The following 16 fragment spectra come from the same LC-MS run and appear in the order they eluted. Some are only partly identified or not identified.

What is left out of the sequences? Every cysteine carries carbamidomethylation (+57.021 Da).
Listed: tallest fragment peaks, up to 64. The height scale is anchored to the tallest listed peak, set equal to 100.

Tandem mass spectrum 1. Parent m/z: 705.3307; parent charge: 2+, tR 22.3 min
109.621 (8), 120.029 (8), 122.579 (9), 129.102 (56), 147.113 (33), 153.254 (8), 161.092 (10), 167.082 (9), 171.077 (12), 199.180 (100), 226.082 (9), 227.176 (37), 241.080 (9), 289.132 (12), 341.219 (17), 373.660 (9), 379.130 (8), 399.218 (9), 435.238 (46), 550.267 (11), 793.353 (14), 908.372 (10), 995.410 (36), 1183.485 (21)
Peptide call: LLSTSDNEDCKK
Certainty: confident
Assignments: 199.180 is a2 | 129.102 is y1-H2O | 435.238 is y3 | 227.176 is b2 | 995.410 is y8 | 147.113 is y1 | 1183.485 is y10 | 793.353 is y6 | 289.132 is int CK | 550.267 is y4 | 908.372 is y7

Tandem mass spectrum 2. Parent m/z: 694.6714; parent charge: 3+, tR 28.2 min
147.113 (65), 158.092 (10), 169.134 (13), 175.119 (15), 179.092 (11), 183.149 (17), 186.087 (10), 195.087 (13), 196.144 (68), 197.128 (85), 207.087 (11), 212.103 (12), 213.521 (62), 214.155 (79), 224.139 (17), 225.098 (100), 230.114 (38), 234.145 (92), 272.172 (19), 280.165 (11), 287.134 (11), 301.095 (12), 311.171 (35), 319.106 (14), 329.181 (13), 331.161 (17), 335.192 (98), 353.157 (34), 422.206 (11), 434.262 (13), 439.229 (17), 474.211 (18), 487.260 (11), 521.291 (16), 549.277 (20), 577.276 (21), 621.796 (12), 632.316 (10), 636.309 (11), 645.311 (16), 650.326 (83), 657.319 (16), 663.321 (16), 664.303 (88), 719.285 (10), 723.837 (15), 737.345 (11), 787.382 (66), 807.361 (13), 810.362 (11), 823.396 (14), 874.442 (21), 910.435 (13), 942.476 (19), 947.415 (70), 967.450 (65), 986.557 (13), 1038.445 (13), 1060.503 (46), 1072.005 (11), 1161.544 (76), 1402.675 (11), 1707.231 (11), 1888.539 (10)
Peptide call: QLSQHSPISHGSACASVTSK
Certainty: fairly confident
Assignments: 335.192 is y3 | 234.145 is y2 | 664.303 is b6-NH3 | 214.155 is a2 | 147.113 is y1 | 967.450 is y10 | 311.171 is b3-H2O | 353.157 is int SQH | 874.442 is b8-NH3 | 577.276 is b5-NH3 | 549.277 is b10-H2O++ | 224.139 is b2-H2O | 439.229 is b4-H2O | 521.291 is y5 | 663.321 is b6-H2O | 657.319 is b13-NH3++ | 823.396 is y8 | 319.106 is int SAC | 434.262 is y4 | 910.435 is y9 | 329.181 is b3 | 301.095 is int SAC-H2O | 621.796 is b12-NH3++

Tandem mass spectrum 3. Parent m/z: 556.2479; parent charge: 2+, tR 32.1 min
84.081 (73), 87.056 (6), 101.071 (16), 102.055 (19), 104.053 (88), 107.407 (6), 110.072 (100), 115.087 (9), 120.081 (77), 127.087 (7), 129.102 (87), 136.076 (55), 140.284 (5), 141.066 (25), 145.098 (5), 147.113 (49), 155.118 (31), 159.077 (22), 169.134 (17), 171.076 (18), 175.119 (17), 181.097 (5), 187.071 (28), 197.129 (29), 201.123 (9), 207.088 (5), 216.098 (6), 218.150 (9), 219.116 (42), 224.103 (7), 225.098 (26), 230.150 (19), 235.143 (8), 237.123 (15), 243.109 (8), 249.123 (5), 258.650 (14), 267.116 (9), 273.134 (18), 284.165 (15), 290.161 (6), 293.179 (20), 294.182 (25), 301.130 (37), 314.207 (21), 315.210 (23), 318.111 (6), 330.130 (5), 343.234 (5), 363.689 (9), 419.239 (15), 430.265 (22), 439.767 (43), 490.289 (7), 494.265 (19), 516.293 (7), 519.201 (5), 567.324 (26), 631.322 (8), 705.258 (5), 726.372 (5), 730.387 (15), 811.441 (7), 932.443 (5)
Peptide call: ADMYHSLM(+15.99)K
Certainty: leaning
Assignments: 110.072 is Imm-H | 104.053 is Imm-M | 129.102 is y1-H2O | 84.081 is Imm-K-NH3 | 136.076 is Imm-Y | 147.113 is y1 | 187.071 is b2 | 567.324 is y5-CH4SO | 430.265 is y4-CH4SO | 159.077 is a2 | 230.150 is y2-CH4SO | 494.265 is y4 | 730.387 is y6-CH4SO | 631.322 is y5 | 318.111 is b3 | 519.201 is int MYHS | 343.234 is y3-CH4SO

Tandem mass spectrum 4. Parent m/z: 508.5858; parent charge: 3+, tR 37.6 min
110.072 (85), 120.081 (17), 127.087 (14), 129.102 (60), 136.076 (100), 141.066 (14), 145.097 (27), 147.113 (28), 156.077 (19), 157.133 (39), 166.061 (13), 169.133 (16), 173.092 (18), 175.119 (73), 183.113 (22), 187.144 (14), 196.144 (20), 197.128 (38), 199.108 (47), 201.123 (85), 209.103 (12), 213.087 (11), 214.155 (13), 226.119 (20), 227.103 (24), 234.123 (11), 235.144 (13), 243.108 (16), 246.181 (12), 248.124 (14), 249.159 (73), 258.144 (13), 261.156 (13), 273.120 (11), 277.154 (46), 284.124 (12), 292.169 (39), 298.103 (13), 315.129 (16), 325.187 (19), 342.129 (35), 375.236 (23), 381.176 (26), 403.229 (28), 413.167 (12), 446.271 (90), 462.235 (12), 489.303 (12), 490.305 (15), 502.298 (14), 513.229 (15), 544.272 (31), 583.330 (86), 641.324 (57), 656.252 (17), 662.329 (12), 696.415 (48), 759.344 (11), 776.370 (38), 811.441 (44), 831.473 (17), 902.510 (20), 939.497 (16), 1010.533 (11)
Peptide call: ATPEDAQDIHASIR
Certainty: confident
Assignments: 446.271 is y4 | 583.330 is y5 | 110.072 is Imm-H | 175.119 is y1 | 696.415 is y6 | 811.441 is y7 | 292.169 is y5++ | 342.129 is int PED | 145.097 is a2 | 381.176 is b4-H2O | 375.236 is y3 | 173.092 is b2 | 656.252 is int PEDAQD | 939.497 is y8 | 315.129 is int DAQ | 413.167 is int PEDA | 1010.533 is y9

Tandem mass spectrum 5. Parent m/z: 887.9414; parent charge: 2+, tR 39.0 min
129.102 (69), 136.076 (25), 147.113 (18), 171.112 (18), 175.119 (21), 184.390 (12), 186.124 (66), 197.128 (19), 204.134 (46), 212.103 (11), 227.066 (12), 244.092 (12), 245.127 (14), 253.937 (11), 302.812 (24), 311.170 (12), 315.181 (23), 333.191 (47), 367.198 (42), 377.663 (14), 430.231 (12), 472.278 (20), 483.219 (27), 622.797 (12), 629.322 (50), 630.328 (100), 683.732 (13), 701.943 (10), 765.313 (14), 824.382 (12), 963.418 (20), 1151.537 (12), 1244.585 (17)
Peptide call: GKFPTPVSHNDDLYGK
Certainty: fairly confident
Assignments: 129.102 is y1-H2O | 186.124 is b2 | 333.191 is b3 | 204.134 is y2 | 367.198 is y3 | 136.076 is Imm-Y | 315.181 is b3-H2O | 147.113 is y1 | 1244.585 is y11 | 622.797 is y11++ | 824.382 is y7

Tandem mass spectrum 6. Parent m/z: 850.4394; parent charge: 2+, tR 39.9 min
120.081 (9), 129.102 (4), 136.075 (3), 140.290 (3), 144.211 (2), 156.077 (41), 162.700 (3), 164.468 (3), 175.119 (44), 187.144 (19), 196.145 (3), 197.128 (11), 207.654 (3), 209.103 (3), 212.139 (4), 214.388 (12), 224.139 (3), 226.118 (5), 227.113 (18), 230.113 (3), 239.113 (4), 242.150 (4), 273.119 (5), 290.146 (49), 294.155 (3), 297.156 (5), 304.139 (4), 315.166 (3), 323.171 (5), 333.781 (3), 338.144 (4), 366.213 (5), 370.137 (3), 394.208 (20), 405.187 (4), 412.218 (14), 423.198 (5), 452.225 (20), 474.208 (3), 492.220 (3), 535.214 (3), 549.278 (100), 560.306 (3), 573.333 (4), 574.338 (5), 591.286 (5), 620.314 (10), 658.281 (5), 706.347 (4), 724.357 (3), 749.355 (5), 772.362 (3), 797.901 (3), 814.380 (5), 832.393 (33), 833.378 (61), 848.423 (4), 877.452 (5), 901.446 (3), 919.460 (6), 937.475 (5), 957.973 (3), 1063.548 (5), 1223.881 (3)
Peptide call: TLPSHTSVGTVAPPQAH
Certainty: confident
Assignments: 549.278 is y5 | 156.077 is y1 | 394.208 is int APPQ | 452.225 is y4 | 187.144 is a2 | 227.113 is y2 | 412.218 is b8++ | 197.128 is b2-H2O | 620.314 is y6 | 423.198 is int PSHT | 1063.548 is y11 | 323.171 is int PPQ | 877.452 is y9 | 297.156 is int PQA | 706.347 is b7-H2O | 338.144 is y3-NH3 | 209.103 is y2-H2O | 724.357 is b7

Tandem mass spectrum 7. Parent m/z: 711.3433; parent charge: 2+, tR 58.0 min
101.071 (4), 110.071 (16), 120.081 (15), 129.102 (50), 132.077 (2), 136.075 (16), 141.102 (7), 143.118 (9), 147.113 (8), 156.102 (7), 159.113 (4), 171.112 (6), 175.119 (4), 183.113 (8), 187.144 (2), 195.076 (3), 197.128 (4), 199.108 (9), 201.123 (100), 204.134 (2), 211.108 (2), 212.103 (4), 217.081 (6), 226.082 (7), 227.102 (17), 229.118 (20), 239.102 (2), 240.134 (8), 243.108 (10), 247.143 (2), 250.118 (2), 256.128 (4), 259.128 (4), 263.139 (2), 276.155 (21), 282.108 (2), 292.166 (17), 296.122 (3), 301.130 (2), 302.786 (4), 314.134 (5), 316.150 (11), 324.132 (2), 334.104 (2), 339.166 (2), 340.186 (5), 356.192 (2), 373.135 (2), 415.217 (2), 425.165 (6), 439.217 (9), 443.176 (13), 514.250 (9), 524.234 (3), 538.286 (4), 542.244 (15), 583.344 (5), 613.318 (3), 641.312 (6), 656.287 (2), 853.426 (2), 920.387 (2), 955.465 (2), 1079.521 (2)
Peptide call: DINPESEVVYKE
Certainty: confident
Assignments: 201.123 is a2 | 276.155 is y2 | 229.118 is b2 | 136.075 is Imm-Y | 542.244 is int PESEV | 443.176 is int PESE | 316.150 is int SEV | 439.217 is y3 | 641.312 is int PESEVV | 314.134 is int PES | 538.286 is y4 | 259.128 is y2-NH3 | 296.122 is int PES-H2O | 853.426 is y7 | 415.217 is int SEVV | 656.287 is b6 | 211.108 is b2-H2O | 1079.521 is y9

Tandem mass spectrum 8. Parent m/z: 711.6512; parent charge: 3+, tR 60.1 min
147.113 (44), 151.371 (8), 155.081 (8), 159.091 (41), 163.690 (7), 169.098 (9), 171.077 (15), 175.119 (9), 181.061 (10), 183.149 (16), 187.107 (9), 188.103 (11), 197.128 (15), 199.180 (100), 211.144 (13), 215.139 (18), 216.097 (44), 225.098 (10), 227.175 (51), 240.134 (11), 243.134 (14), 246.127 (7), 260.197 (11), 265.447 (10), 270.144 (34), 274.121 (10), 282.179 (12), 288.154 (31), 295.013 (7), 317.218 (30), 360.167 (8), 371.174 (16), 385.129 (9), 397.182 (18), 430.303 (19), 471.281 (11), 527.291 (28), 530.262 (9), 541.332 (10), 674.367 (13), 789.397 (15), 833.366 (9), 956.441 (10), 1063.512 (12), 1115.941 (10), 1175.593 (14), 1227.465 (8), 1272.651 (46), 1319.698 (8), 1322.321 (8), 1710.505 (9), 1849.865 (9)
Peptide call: TNTCCSHPLCIDDELGLK
Certainty: confident
Assignments: 1272.651 is y11 | 147.113 is y1 | 216.097 is b2 | 317.218 is y3 | 430.303 is y4 | 371.174 is int PLC | 789.397 is y7 | 1175.593 is y10 | 674.367 is y6 | 188.103 is a2 | 260.197 is y2 | 541.332 is y5-H2O | 385.129 is int CSH

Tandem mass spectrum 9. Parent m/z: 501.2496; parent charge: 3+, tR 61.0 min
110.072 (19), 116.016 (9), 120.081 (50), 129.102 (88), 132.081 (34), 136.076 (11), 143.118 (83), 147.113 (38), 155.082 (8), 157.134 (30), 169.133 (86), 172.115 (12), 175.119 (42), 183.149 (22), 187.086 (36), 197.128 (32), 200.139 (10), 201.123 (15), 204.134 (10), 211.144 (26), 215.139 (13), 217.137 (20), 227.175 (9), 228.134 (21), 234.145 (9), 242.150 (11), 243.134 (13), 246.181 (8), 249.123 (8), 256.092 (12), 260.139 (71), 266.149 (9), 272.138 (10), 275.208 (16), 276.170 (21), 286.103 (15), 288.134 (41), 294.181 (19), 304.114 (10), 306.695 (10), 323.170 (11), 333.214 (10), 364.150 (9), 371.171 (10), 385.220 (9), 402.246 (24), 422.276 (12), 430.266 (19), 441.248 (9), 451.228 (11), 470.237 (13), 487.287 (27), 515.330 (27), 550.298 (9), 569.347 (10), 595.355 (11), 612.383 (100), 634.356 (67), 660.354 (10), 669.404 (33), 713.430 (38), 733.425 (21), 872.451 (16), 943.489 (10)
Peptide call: unassigned

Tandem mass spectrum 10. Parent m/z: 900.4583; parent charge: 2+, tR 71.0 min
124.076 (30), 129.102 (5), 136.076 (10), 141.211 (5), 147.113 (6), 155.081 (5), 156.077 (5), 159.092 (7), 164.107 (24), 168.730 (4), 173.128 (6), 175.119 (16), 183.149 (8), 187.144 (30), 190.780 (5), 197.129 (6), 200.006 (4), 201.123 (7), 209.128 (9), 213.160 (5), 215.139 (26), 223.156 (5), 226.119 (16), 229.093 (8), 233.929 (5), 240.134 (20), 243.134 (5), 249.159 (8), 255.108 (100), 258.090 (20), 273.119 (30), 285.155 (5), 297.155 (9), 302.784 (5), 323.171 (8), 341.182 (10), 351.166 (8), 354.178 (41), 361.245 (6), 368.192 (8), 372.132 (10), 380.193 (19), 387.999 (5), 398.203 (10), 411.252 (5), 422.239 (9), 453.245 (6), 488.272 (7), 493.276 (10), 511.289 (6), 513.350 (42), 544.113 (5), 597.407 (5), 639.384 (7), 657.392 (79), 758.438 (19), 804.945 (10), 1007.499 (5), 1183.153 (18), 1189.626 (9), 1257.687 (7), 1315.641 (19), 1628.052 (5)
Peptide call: NGTVLPCNWTPGAATIK
Certainty: fairly confident
Assignments: 255.108 is b3-H2O | 657.392 is y7 | 354.178 is b4-H2O | 273.119 is b3 | 1315.641 is y12 | 758.438 is y8 | 226.119 is int PGA | 372.132 is int PCN | 398.203 is int PGAAT | 297.155 is int PGAA | 159.092 is Imm-W | 639.384 is y7-H2O | 147.113 is y1 | 361.245 is y3 | 511.289 is int PGAATI | 129.102 is y1-H2O

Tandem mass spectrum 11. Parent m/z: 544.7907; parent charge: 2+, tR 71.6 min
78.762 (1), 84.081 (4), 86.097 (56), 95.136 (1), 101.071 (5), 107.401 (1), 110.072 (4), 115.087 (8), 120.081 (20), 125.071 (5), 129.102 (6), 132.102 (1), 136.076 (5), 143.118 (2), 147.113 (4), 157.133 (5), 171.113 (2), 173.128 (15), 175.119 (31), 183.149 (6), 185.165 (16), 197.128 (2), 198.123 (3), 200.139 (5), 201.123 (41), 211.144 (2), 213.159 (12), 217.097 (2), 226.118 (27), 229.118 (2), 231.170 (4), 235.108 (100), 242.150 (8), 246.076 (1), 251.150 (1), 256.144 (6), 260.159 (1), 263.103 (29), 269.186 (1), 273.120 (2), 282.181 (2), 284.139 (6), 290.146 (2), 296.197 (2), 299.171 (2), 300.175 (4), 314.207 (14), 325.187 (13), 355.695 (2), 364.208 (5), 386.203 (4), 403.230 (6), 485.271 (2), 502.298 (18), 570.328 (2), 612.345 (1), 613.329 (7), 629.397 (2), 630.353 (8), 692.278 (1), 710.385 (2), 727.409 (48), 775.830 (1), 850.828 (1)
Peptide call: DFVPQVLDR
Certainty: confident
Assignments: 235.108 is a2 | 86.097 is Imm-L/I | 727.409 is y6 | 201.123 is int LD-CO | 175.119 is y1 | 263.103 is b2 | 226.118 is int PQ | 120.081 is Imm-F | 502.298 is y4 | 185.165 is int VL-CO | 325.187 is int VPQ | 213.159 is int VL | 630.353 is y5 | 613.329 is y5-NH3 | 403.230 is y3 | 101.071 is Imm-Q | 364.208 is y6++ | 386.203 is y3-NH3 | 198.123 is int PQ-CO | 710.385 is y6-NH3 | 290.146 is y2 | 229.118 is int LD | 273.120 is y2-NH3 | 197.128 is int VP | 355.695 is y6-NH3++ | 485.271 is y4-NH3 | 612.345 is y5-H2O

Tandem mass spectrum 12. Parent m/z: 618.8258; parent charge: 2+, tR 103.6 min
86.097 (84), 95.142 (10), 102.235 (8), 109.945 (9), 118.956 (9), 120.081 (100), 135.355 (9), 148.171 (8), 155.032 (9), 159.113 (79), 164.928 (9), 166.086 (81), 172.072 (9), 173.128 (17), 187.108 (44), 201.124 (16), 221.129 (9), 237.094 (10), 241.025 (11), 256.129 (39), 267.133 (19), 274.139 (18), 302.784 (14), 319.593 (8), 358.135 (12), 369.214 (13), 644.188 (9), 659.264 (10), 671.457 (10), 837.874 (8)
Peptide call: SVSILNGADITF
Certainty: leaning
Assignments: 120.081 is Imm-F | 86.097 is Imm-L/I | 166.086 is y1 | 159.113 is a2 | 187.108 is b2 | 256.129 is b3-H2O | 267.133 is y2 | 274.139 is b3 | 173.128 is int SI-CO | 201.124 is int SI | 369.214 is b4-H2O | 358.135 is int NGAD | 172.072 is int NG

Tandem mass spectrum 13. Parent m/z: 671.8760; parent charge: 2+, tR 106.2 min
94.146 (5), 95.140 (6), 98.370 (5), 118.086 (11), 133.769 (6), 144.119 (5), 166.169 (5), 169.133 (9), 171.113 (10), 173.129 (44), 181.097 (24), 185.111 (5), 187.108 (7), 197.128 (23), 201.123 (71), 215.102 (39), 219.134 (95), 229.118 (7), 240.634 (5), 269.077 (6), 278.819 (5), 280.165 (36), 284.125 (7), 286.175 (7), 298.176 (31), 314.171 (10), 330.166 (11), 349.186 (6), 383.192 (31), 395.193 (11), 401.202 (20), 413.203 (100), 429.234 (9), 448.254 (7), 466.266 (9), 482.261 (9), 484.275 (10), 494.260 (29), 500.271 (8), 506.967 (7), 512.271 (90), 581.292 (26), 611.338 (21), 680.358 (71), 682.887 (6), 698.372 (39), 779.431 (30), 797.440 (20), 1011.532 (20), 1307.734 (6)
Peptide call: VPTVDVSVVDLTV
Certainty: fairly confident
Assignments: 413.203 is int PTVD | 219.134 is y2 | 512.271 is b5 | 680.358 is b7-H2O | 201.123 is y2-H2O | 698.372 is b7 | 215.102 is int VD | 280.165 is b3-H2O | 298.176 is b3 | 779.431 is b8-H2O | 494.260 is b5-H2O | 197.128 is b2 | 611.338 is b6 | 797.440 is b8 | 401.202 is int VDVS | 1011.532 is b10 | 330.166 is int DLT | 118.086 is y1 | 314.171 is int VDV | 484.275 is a5 | 429.234 is y4-H2O | 169.133 is a2 | 187.108 is int VS | 286.175 is int VSV | 229.118 is int DL

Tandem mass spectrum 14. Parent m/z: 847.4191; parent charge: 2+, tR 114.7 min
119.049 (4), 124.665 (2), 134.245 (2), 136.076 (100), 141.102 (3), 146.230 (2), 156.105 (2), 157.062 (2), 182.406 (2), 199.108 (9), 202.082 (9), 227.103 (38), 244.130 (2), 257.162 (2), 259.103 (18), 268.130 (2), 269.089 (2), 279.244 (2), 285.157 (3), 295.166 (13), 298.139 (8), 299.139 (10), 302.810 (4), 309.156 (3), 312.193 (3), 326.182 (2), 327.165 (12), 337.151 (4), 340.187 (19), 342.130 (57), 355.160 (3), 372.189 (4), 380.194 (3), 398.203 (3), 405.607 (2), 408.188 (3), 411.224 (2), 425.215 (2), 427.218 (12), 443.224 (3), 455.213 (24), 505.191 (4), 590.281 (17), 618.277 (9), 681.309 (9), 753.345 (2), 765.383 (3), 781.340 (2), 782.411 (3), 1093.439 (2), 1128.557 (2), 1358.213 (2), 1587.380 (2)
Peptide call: SNGLAPEIPEDLYYL
Certainty: leaning
Assignments: 136.076 is Imm-Y | 342.130 is int PED | 455.213 is int IPED | 340.187 is int PEI | 259.103 is b3 | 295.166 is y2 | 618.277 is int PEDLY | 202.082 is b2 | 681.309 is int PEIPED | 298.139 is int APE | 372.189 is b4 | 285.157 is int NGL | 782.411 is b8 | 765.383 is b8-NH3 | 355.160 is b4-NH3 | 443.224 is b5 | 411.224 is int LAPE | 425.215 is b5-H2O | 781.340 is int PEDLYY

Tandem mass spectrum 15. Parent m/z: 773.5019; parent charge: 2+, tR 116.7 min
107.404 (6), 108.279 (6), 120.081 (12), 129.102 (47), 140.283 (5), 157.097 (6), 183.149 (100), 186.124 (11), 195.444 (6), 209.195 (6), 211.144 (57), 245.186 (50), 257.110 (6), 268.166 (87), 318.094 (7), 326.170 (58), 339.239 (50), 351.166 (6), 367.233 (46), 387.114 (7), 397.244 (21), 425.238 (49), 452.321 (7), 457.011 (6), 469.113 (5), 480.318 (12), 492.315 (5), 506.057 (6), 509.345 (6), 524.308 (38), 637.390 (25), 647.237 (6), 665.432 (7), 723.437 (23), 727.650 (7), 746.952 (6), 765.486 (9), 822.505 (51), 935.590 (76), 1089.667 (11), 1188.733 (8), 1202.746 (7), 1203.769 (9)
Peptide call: LGKPLDVVIPIGVLI
Certainty: fairly confident
Assignments: 268.166 is int PIG | 935.590 is b9 | 326.170 is int PLD | 822.505 is b8 | 339.239 is int KPL | 245.186 is y2 | 425.238 is int PLDV | 367.233 is int PIGV | 524.308 is int PLDVV | 637.390 is int PLDVVI | 723.437 is b7 | 480.318 is int PIGVL | 1202.746 is b12 | 509.345 is b5 | 492.315 is b5-NH3

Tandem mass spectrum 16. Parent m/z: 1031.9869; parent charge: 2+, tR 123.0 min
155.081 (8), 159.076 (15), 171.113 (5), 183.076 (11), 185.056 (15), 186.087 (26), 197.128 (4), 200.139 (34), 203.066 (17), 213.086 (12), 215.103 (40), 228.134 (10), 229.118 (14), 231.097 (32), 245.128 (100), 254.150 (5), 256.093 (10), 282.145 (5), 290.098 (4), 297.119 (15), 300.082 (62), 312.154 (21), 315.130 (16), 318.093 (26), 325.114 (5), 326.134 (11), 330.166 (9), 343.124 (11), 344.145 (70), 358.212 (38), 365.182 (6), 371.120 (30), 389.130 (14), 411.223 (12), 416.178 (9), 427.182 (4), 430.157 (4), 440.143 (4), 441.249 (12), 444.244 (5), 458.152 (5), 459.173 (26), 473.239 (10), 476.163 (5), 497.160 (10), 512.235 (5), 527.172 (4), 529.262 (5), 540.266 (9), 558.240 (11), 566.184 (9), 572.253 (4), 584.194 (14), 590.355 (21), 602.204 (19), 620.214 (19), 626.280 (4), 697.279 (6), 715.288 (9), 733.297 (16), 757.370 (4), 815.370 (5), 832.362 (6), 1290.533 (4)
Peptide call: DDSASSGIVDEVDLTEANIL
Certainty: fairly confident
Assignments: 344.145 is int VDE | 300.082 is b3-H2O | 371.120 is b4-H2O | 459.173 is int DEVD | 318.093 is b3 | 312.154 is int DLT-H2O | 620.214 is b7 | 602.204 is b7-H2O | 203.066 is a2 | 315.130 is int EAN | 733.297 is b8 | 297.119 is int EAN-H2O | 389.130 is b4 | 326.134 is int VDE-H2O | 715.288 is b8-H2O | 416.178 is int TEAN | 330.166 is int DLT | 832.362 is b9 | 476.163 is b5 | 458.152 is b5-H2O | 290.098 is a3 | 1290.533 is b13

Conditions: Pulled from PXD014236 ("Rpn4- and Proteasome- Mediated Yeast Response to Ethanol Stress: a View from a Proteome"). Taxon: Saccharomyces cerevisiae. Baker's yeast strains (wild type, RPN4 deletion, and reduced-proteasome PRE1 promoter mutant) were exposed briefly to ethanol. The proteomes were compared to see how the ubiquitin-proteasome system and Rpn4 shape the ethanol stress response. Sample details: medium: YPD. Enzyme used for proteolysis: trypsin. For these measurements the instrument was Q Exactive HF.